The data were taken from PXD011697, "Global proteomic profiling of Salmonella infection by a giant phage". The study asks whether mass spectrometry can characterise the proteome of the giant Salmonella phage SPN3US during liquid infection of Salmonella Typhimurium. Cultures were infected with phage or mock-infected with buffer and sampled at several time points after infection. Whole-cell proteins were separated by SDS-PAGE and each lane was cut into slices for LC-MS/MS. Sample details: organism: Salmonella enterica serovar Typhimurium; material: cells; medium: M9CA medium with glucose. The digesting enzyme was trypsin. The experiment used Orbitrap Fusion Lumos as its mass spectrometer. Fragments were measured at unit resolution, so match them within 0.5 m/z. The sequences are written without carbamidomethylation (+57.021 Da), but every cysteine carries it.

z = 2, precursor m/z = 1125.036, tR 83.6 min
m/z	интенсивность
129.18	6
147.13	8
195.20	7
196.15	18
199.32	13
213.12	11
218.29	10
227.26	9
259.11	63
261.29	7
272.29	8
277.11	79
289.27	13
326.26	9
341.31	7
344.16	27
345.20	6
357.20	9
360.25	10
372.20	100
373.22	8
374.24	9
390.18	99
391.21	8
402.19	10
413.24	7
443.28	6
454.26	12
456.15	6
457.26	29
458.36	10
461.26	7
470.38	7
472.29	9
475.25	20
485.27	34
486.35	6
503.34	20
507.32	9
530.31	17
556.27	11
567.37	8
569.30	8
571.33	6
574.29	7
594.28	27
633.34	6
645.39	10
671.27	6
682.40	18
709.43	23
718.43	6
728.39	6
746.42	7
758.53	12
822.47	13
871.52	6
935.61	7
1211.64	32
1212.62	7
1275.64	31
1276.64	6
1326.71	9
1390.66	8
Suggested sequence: EM[+15.9949]LIADGIDPNELLN[+0.9840]SMSAAK
Estimated confidence: 0.99
Lower-ranked matches: none in contention
Elemental formula: C94H157N23O36S2; Calculated monoisotopic mass: 2248.0603 Da; Bond coverage: 15 of 20; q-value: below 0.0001; Observed mass: 2248.057 Da
Peak labels: 372.20 b3-H2O | 390.18 b3 | 277.11 b2 | 259.11 b2-H2O | 485.27 b4-H2O | 1275.64 y12 | 594.28 y6 | 709.43 y7 | 475.25 a4 | 503.34 b4 | 289.27 y3 | 822.47 y8 | 556.27 b5-H2O | 218.29 y2 | 507.32 y5 | 391.21 b3 iso1 | 272.29 y3-NH3 | 1390.66 y13 | 147.13 y1 | 746.42 b7 | 935.61 y9 | 574.29 b5 | 129.18 y1-H2O | 486.35 b4-H2O iso1 | 1276.64 y12 iso1 | 718.43 a7 | 671.27 b6-H2O | 728.39 b7-H2O